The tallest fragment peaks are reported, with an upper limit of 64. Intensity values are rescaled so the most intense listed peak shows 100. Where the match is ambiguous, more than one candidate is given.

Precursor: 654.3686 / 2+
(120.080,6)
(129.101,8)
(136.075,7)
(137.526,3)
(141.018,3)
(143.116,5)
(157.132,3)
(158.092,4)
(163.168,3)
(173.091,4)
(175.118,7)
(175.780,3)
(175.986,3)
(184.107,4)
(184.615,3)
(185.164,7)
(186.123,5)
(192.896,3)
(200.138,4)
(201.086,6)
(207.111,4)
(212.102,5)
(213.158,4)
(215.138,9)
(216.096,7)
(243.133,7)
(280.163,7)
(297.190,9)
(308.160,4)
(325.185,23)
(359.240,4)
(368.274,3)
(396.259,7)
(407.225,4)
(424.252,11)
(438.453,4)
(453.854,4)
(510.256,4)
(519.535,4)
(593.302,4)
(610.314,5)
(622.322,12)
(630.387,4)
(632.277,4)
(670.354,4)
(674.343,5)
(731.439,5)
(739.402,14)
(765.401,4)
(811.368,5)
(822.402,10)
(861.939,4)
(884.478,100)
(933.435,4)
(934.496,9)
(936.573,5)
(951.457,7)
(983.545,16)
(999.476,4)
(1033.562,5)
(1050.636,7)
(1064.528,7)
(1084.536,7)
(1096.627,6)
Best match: [Carbamidomethyl]-GPIVPLNVADQK (35%)
Measured neutral mass: 1306.723 Da
Interpreted peaks:
- y(6), 674.343
- y(8), 884.478
- y(9), 983.545
- y(10), 1096.627
- b(2), 212.102
- b(3), 325.185
- b(4), 424.252
- b(10), 1033.562
- y(1)-H2O, 129.101
- a(2), 184.107
- a(3), 297.190
- a(4), 396.259
- PLNVAD internal, 610.314

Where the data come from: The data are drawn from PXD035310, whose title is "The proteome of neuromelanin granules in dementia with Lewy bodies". Organism of origin: Homo sapiens. Enzyme: trypsin. Note that the data were acquired on Orbitrap Fusion Lumos with HCD fragmentation.